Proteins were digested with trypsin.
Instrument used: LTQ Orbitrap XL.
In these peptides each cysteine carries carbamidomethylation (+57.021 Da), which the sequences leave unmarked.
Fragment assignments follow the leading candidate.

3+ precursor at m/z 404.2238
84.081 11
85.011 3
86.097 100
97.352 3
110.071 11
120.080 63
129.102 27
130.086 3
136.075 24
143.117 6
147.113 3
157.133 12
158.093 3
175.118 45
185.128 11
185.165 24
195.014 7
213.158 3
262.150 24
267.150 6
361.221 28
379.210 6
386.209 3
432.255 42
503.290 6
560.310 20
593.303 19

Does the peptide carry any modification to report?
No, there is none to report.

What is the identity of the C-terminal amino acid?
It is arginine (R).

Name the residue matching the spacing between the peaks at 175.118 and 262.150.
For a gap of 87.032, the match is serine (S), with residue mass 87.032.

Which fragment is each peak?
86.097 -> imm L/I, 120.080 -> imm F, 175.118 -> y1, 432.255 -> y4, 361.221 -> y3, 262.150 -> y2, 560.310 -> y6, 157.133 -> a2, 185.128 -> b2, 503.290 -> y5, 158.093 -> y1-17

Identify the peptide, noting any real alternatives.
LAFFATGAAVSR
ID confidence: very high, 99%

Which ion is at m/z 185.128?
The peak at m/z 185.128 is b2: the first 2 residues (LA), charge 1+.

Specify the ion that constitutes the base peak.
Peak at m/z 86.097, assigned imm L/I: the immonium ion of leucine or isoleucine.

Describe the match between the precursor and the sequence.
That is an error of -0.9 ppm, since the calculated m/z is 404.2241.